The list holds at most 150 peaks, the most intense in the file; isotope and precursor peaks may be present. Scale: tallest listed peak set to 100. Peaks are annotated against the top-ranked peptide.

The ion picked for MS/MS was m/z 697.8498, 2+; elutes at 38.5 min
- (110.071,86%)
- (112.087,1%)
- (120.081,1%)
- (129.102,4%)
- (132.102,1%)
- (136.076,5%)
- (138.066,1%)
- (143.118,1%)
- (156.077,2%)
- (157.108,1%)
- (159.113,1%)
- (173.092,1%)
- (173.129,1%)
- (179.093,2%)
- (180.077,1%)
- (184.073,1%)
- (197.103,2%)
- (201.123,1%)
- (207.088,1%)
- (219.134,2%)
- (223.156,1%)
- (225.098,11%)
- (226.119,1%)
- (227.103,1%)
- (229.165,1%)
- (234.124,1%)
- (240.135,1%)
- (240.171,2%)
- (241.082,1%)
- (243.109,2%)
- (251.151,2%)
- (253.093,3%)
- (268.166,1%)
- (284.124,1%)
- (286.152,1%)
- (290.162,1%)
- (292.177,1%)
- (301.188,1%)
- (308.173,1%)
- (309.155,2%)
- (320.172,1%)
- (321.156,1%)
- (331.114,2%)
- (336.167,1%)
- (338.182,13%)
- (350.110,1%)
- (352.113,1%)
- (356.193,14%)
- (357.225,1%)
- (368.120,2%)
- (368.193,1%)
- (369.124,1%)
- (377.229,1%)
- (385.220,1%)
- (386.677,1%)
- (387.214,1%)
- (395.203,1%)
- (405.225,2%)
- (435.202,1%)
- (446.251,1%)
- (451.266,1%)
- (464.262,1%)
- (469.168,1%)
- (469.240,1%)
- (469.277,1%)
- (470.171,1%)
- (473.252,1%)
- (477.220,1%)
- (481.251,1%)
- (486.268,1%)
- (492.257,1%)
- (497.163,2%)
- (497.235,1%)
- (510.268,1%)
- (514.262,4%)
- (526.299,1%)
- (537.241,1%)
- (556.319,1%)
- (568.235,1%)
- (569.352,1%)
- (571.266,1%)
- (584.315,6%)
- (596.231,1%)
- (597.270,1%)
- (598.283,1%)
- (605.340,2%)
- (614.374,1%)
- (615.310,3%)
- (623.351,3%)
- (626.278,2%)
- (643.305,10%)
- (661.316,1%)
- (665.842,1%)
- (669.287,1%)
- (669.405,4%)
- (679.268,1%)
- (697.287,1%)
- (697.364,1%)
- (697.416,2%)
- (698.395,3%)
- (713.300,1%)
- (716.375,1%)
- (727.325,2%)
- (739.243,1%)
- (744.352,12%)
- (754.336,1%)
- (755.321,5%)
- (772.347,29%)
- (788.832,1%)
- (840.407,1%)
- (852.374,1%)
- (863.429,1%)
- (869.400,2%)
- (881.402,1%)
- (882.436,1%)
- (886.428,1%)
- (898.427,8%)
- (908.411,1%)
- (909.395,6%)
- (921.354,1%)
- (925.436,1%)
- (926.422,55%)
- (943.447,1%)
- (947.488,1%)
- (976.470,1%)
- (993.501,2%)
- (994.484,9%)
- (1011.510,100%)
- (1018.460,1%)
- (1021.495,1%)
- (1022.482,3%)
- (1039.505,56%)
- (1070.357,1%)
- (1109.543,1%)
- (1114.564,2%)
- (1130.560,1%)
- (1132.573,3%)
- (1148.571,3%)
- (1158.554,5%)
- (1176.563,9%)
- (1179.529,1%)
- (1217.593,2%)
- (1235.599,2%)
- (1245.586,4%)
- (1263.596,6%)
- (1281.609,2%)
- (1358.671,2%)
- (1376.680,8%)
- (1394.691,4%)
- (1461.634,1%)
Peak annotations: 132.10: y1 +L, 219.13: y2 +S, 356.19: y3 +H, 469.28: y4 +I, 526.30: y5 +G, 623.35: y6 +P, 1109.54: y10, 286.15: b2 +RE, 385.22: b3 +V, 514.26: b4 +E, 643.31: b5 +E, 772.35: b6 +E, 386.68: b6^2, 869.40: b7 +P, 435.20: b7^2, 926.42: b8 +G, 1039.51: b9 +I, 1176.56: b10 +H, 1263.60: b11 +S, 201.12: y2-18, 338.18: y3-18, 451.27: y4-18, 605.34: y6-18, 863.43: y8-18, 368.19: b3-17, 497.24: b4-17, 626.28: b5-17, 754.34: b6-18, 755.32: b6-17, 852.37: b7-17, 908.41: b8-18, 909.40: b8-17, 1021.50: b9-18, 1022.48: b9-17, 1158.55: b10-18, 1245.59: b11-18, 357.23: a3, 486.27: a4, 615.31: a5, 744.35: a6, 898.43: a8, 1011.51: a9, 1148.57: a10, 1235.60: a11, 1394.69: p, 197.10: int. HS-28, 207.09: int. HS-18, 223.16: int. IH-28, 225.10: int. HS, 227.10: int. EP, 251.15: int. IH, 268.17: int. PGI, 284.12: int. EPG, 308.17: int. GIH, 395.20: int. GIHS, 405.23: int. PGIH, 492.26: int. PGIHS, 110.07: H immonium, 112.09: R-17 immonium
First choice: REVEEEPGIHSL
Match probability: 99%
Could also be: none in contention
Mods: none | Molecular formula: C59H95N17O22 | Calculated mass: 1393.6838 Da | Explained intensity: 81% | Bonds covered: 10 of 11 | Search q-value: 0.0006 | From protein: Hypoxia up-regulated protein 1 (HYOU1, Q9Y4L1) | Measured neutral mass: 1393.685 Da | Order taken from the database: R1-E2

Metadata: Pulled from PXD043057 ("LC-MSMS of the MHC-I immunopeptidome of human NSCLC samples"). This one is from Homo sapiens. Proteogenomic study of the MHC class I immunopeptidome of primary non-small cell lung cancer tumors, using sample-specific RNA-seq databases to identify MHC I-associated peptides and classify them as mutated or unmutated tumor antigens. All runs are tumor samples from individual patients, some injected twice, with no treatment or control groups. Experimental condition: material: lung tumor tissue; clinical group: non-small cell lung carcinoma; extract: MHC class I immunoprecipitation (W6/32), eluted peptides. Enzyme field: none; sample not digested. The data come from orbitrap.